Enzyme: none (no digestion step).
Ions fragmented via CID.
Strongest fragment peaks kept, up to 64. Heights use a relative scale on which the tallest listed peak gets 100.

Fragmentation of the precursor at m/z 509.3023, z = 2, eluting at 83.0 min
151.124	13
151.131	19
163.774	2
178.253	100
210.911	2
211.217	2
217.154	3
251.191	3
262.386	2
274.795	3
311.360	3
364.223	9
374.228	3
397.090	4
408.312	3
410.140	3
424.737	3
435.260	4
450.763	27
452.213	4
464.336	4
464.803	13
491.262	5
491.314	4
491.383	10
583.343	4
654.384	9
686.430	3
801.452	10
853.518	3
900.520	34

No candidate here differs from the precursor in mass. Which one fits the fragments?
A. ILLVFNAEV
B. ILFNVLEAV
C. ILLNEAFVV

It's C: ILLNEAFVV. Matches (b and y ions) = 1 for A, 1 for B and 7 for C.

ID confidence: confident, 99%
Peaks accounted for: y2 = 217.15, y3 = 364.22, y4 = 435.26, b5 = 583.34, b6 = 654.38, b7 = 801.45, b8 = 900.52